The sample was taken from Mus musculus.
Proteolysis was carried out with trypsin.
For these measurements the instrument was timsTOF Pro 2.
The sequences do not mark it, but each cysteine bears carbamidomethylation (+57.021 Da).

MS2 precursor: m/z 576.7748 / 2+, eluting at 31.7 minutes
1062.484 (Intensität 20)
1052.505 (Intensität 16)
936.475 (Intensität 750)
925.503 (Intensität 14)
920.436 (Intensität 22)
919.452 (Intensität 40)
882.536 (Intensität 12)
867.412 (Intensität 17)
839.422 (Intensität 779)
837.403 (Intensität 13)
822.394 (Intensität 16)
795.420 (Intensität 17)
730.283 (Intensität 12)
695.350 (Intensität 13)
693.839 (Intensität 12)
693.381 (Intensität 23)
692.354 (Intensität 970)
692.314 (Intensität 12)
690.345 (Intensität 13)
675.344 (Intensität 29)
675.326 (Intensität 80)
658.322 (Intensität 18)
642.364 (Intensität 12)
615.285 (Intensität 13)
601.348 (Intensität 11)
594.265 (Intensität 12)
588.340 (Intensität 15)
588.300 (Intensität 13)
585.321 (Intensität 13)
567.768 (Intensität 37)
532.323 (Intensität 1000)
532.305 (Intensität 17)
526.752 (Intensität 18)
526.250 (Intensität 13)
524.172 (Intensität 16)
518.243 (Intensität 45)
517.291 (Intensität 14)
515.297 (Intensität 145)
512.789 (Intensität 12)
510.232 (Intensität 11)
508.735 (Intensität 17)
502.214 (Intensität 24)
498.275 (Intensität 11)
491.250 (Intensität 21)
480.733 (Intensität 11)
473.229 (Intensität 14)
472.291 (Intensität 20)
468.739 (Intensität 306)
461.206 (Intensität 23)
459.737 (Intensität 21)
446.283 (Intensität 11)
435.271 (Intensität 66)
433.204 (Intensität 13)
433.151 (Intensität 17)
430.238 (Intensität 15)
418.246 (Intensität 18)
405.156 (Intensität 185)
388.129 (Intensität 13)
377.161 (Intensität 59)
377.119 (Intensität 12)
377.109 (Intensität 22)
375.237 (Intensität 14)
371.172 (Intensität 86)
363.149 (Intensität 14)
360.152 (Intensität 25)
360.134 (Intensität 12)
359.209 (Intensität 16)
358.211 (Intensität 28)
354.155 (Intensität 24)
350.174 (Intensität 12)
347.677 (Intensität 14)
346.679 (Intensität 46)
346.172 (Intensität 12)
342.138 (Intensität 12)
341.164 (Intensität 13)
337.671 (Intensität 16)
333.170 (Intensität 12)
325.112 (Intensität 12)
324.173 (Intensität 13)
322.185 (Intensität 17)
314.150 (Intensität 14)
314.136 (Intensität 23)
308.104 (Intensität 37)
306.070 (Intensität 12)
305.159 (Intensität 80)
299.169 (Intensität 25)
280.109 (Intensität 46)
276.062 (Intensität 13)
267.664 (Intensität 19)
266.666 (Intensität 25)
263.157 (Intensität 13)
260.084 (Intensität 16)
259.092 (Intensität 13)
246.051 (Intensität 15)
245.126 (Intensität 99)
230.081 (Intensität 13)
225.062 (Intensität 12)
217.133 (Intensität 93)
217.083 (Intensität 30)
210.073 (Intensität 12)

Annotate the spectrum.
322.185 → y2 +FR
435.271 → y3 +I
532.323 → y4 +P
266.666 → y4(2+)
692.354 → y5 +C
346.679 → y5(2+)
839.422 → y6 +F
936.475 → y7 +P
468.739 → y7(2+)
526.250 → y8(2+) +D
217.083 → b2 +TD
314.136 → b3 +P
461.206 → b4 +F
305.159 → y2-17
418.246 → y3-17
515.297 → y4-17
675.326 → y5-17
822.394 → y6-17
919.452 → y7-17
567.768 → precursor-18(2+)
217.133 → internal-PF-28
245.126 → internal-PF
280.109 → internal-FC-28
308.104 → internal-FC
358.211 → internal-PIF
360.152 → internal-DPF
371.172 → internal-CPI
405.156 → internal-PFC
502.214 → internal-PFCP
518.243 → internal-FCPI

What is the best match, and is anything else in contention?
TDPFCPIFR
Confidence in the match: confident
Alternatives: none

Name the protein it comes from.
P2X purinoceptor 4 (P2rx4, Q9JJX6), residues 223 to 231.